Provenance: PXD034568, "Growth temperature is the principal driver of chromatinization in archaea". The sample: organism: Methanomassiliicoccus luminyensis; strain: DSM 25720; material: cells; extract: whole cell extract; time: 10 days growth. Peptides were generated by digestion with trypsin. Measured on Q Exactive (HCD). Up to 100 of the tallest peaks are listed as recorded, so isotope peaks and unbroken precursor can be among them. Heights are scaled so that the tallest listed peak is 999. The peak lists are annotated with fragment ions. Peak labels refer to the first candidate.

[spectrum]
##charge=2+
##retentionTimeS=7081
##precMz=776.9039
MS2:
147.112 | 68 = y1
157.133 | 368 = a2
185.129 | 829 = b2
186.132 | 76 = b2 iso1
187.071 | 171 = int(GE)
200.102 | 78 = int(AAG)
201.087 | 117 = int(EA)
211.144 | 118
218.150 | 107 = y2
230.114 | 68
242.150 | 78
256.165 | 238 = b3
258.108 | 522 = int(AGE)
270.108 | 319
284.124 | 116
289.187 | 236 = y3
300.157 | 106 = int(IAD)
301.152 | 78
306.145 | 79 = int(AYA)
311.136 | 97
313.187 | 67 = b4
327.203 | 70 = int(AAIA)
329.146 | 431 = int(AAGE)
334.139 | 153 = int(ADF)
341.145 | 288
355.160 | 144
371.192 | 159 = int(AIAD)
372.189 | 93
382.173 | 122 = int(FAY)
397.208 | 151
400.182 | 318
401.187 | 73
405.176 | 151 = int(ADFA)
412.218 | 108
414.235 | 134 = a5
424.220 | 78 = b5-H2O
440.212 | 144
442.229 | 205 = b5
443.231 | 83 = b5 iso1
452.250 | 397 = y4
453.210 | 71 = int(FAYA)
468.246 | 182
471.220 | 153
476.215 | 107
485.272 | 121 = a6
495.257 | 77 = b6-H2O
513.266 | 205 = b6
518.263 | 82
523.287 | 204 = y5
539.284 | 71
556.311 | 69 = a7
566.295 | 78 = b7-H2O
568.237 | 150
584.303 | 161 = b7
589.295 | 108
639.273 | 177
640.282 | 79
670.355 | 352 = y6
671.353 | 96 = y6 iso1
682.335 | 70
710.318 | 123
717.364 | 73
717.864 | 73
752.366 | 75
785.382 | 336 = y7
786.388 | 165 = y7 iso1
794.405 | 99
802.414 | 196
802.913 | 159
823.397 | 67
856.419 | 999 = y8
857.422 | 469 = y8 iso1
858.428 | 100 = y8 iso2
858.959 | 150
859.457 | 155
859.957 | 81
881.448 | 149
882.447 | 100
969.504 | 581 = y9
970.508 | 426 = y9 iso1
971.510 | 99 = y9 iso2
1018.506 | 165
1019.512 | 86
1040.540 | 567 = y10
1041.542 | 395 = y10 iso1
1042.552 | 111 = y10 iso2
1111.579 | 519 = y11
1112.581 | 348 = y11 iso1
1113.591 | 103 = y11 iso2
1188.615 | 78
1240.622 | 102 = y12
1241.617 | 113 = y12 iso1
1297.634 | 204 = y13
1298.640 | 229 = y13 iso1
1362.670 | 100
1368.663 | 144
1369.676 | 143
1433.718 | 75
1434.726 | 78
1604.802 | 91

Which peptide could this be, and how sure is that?
#1 LAAGEAAIADFAYAAK, 99%

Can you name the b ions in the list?
b2, b3, b4, b5, b6 and b7.

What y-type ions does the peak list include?
y1, y2, y3, y4, y5, y6, y7, y8, y9, y10, y11, y12 and y13.

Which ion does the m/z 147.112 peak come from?
That's y1 at m/z 147.112, in other words the last residue (K), charge 1+.